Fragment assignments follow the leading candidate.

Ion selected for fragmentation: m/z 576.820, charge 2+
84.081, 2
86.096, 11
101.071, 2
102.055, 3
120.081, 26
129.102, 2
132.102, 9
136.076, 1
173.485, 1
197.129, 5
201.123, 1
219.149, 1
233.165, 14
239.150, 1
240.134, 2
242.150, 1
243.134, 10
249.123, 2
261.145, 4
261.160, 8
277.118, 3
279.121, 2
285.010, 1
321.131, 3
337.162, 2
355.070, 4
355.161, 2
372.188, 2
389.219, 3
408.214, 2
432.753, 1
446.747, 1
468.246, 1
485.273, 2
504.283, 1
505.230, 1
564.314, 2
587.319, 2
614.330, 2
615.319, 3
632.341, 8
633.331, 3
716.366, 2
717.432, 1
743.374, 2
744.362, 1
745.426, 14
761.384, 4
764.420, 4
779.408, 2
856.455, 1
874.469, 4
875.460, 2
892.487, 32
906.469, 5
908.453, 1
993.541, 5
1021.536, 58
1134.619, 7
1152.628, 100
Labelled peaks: {"y1 +I": 132.102, "y2 +E": 261.145, "y3 +F": 408.214, "y6 +KDI": 764.420, "b2 +FL": 261.160, "b3 +Q": 389.219, "b5 +KD": 632.341, "b6 +I": 745.426, "b7 +F": 892.487, "b7^2+": 446.747, "b8 +E": 1021.536, "y2-H2O": 243.134, "b3-NH3": 372.188, "b5-H2O": 614.330, "b5-NH3": 615.319, "b7-NH3": 875.460, "a2": 233.165, "a6": 717.432, "a8": 993.541, "p": 1152.628, "int. LQ": 242.150, "int. FE-CO": 249.123, "int. FE": 277.118, "int. LQKD": 485.273, "int. KDIF": 504.283, "int. DIFE": 505.230, "immonium K-NH3": 84.081, "immonium L/I": 86.096, "immonium Q": 101.071, "immonium E": 102.055, "immonium F": 120.081}
Interpretation: FLQKDIFEI [99%]
Modified residues: none
Bond coverage: 6 of 8
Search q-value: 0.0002
Taxon: Homo sapiens
Observed mass: 1151.625 Da
Order not fixed by the main ion series: F1-L2, K4-D5

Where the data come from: The sample derives from Homo sapiens. Conditions of this sample: run type: fraction series; strain: SK-N-MC expressing HLA-A*02:01; material: cells; health: Ewing sarcoma; treatment: untreated; extract: HLA class I peptides (bb7.2 immunoprecipitation); fraction: 4. Undigested sample; no protease applied. The instrument in this experiment was Orbitrap Fusion.